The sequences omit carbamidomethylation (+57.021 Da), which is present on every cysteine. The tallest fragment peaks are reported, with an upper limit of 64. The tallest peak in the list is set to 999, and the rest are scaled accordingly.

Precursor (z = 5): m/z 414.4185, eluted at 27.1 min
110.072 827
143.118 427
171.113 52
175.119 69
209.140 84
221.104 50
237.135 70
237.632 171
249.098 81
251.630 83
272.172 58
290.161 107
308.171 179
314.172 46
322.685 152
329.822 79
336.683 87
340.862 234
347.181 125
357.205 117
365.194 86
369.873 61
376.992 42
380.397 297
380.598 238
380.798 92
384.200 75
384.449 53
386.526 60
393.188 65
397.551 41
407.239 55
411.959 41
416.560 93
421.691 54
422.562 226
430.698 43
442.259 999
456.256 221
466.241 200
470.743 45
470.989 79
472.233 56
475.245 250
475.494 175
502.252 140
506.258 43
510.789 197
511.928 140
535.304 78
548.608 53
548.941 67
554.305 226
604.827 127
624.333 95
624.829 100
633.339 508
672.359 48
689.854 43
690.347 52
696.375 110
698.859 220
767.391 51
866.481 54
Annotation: 110.07 [imm. H] | 143.12 [a2] | 171.11 [b2] | 175.12 [y1] | 209.14 [int. HV-CO] | 237.14 [int. HV] | 272.17 [y2] | 290.16 [b3-H2O] | 308.17 [b3] | 336.68 [b6 2+] | 340.86 [y9 3+] | 357.21 [y6 2+] | 365.19 [int. HVQ] | 369.87 [y10 3+] | 380.40 [y17 5+] | 380.60 [y17 5+ isotope] | 380.80 [y17 5+ 2nd isotope] | 407.24 [b4] | 422.56 [y12 3+] | 442.26 [y8 2+] | 456.26 [y4] | 466.24 [y13 3+] | 472.23 [b9-H2O 2+] | 502.25 [int. HVQH] | 510.79 [y9 2+] | 511.93 [y14 3+] | 535.30 [b5] | 554.31 [y10 2+] | 604.83 [y11 2+] | 624.33 [y12-H2O 2+] | 624.83 [y12-NH3 2+] | 633.34 [y12 2+] | 672.36 [b6] | 689.85 [y13-H2O 2+] | 690.35 [y13-NH3 2+] | 696.38 [y6-NH3] | 698.86 [y13 2+] | 767.39 [y14 2+] | 866.48 [y8-NH3]
Assignment: GLHVQHMGTSHGITRPSPR
Assignment confidence: 0.99
Modifications: none; Calculated mass: 2067.0545 Da; Error: +0.8 ppm; Matched intensity: 77%; Backbone bonds with an ion: 14 of 18; Taxon: Homo sapiens; Order not fixed by the main ion series: G1-L2, G12-I13, T14-R15, P16-S17

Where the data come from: The material is from Homo sapiens. The experiment used HCD for fragmentation.